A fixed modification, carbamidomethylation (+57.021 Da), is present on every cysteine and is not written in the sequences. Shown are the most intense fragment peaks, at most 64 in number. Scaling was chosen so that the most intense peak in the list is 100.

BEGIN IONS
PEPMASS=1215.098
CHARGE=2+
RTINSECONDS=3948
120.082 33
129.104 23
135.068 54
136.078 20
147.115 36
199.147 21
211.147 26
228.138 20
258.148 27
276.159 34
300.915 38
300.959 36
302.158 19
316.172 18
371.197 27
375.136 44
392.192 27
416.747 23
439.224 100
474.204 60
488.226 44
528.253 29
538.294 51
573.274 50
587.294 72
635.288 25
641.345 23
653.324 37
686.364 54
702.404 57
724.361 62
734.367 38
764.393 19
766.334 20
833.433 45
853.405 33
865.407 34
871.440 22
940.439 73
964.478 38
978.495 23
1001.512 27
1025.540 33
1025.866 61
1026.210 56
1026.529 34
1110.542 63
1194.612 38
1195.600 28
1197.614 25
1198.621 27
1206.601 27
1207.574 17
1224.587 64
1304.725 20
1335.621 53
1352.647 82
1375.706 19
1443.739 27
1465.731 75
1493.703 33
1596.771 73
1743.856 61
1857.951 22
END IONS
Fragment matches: {"147.115": "y1", "276.159": "y2", "439.224": "y3", "538.294": "y4", "653.324": "y5", "724.361": "y6", "853.405": "y7", "940.439": "y8", "1110.542": "y10", "1224.587": "y11", "1352.647": "y12", "1465.731": "y13", "1596.771": "y14", "1743.856": "y15", "199.147": "b2", "371.197": "b4", "573.274": "b6", "686.364": "b7", "833.433": "b8", "964.478": "b9", "129.104": "y1-H2O", "258.148": "y2-H2O", "1207.574": "y11-NH3", "1335.621": "y12-NH3", "1206.601": "precursor-NH3²⁺", "316.172": "internal MAL", "375.136": "internal GDMA", "120.082": "F immonium", "136.078": "Y immonium"}
Top hit: VVGDMALFMIQNGLSEADVYEK (prob. 90%)
PTMs: none
Elemental formula: C107H169N25O35S2
Calculated monoisotopic mass: 2428.1654 Da
Bonds covered: 17 of 21
Source protein: Pyruvate carboxylase (RAK27_16805, A0AAW9K6R5)
Protein's organism: Carnobacterium maltaromaticum
Residues whose order the peaks leave open: G3-D4, M5-A6, G13-L14

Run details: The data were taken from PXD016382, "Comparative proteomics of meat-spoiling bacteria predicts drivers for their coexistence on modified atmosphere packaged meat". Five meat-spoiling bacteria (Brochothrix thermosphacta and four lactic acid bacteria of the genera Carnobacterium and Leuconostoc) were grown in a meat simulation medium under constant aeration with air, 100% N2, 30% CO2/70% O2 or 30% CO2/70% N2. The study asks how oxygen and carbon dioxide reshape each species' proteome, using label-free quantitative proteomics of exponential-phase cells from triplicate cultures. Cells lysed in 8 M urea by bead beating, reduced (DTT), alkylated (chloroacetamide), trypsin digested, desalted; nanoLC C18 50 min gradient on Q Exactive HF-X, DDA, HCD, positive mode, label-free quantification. Peptides were generated by digestion with trypsin. Fragmentation: HCD; instrument: Q Exactive HF-X.